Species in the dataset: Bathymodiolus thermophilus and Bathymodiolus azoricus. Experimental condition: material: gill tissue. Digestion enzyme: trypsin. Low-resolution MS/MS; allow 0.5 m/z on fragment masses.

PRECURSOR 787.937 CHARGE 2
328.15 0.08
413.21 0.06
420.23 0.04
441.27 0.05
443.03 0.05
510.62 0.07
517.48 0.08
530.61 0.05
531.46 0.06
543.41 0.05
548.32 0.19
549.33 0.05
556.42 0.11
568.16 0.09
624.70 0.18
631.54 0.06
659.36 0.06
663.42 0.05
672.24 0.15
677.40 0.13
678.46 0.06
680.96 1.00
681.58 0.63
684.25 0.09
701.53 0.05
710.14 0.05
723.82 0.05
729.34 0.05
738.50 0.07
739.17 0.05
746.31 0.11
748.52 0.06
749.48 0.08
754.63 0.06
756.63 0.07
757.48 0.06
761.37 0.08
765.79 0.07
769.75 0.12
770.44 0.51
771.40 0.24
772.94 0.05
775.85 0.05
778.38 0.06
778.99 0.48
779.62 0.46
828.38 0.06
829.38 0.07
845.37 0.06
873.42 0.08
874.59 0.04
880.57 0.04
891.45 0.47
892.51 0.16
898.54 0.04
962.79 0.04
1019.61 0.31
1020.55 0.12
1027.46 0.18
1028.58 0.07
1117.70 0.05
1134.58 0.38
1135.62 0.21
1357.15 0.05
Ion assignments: y(4) = 420.23, y(5) +Q = 548.32, y(6) +E = 677.40, y(8) +TL = 891.45, y(9) +K = 1019.61, y(10) +D = 1134.58, y(10)^2 = 568.16, y(11)^2 +I = 624.70, y(12)^2 +L = 680.96, y(13)^2 +D = 738.50, b(3) +VDL = 328.15, b(4) +I = 441.27, b(5) +D = 556.42, b(6) +K = 684.25, b(8) +TL = 898.54, b(9) +E = 1027.46, y(6)-H2O = 659.36, y(8)-H2O = 873.42, b(8)-H2O = 880.57, a(4) = 413.21, parent-H2O^2 = 778.99, y(5)+i = 549.33, y(6)+i = 678.46, y(8)-H2O+i = 874.59, y(8)+i = 892.51, y(9)+i = 1020.55, b(9)+i = 1028.58, y(10)+i = 1135.62
Plausible peptides:
* VDLIDKTLEQTTAK (99%)
PTMs: none
Theoretical neutral mass: 1573.8563 Da
Bond coverage: 9 of 13
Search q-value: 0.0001
Neutral mass: 1573.859 Da
Order taken from the database: T7-L8, T11-K14